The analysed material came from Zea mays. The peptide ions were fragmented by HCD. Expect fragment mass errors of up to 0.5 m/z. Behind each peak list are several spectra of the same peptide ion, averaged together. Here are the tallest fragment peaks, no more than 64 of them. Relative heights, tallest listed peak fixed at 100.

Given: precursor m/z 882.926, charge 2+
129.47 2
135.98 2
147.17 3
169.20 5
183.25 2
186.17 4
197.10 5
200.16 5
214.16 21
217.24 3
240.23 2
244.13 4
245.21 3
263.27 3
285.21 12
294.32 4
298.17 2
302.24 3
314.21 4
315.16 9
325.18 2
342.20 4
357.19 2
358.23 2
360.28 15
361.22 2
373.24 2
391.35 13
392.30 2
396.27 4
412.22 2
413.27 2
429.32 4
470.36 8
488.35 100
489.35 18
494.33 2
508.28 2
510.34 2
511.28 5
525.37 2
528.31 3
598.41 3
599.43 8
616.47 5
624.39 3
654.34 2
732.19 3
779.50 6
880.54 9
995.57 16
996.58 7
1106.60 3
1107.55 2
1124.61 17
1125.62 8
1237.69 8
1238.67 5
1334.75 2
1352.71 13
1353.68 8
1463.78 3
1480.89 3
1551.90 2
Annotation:
| m/z | ion |
|---|---|
| 147.17 | y(1) +K |
| 294.32 | y(2) +F |
| 391.35 | y(3) +P |
| 488.35 | y(4) +P |
| 616.47 | y(5) +Q |
| 779.50 | y(6) +Y |
| 880.54 | y(7) +T |
| 995.57 | y(8) +D |
| 1124.61 | y(9) +E |
| 1237.69 | y(10) +L |
| 1352.71 | y(11) +D |
| 1480.89 | y(12) +Q |
| 214.16 | b(2) +VN |
| 285.21 | b(3) +A |
| 528.31 | b(5) +QD |
| 470.36 | y(4)-H2O |
| 598.41 | y(5)-H2O |
| 599.43 | y(5)-NH3 |
| 1106.60 | y(9)-H2O |
| 1334.75 | y(11)-H2O |
| 1463.78 | y(12)-NH3 |
| 197.10 | b(2)-NH3 |
| 396.27 | b(4)-NH3 |
| 510.34 | b(5)-H2O |
| 511.28 | b(5)-NH3 |
| 624.39 | b(6)-NH3 |
| 186.17 | a(2) |
| 392.30 | y(3) 13C |
| 489.35 | y(4) 13C |
| 996.58 | y(8) 13C |
| 1125.62 | y(9) 13C |
| 1238.67 | y(10) 13C |
| 1353.68 | y(11) 13C |
Peptide call: VNAQDLEDTYQPPFK (prob. 0.99)
Modified residues: none
Elemental formula: C79H117N19O27
Calculated mass: 1763.8366 Da
Backbone bonds with an ion: 13 of 14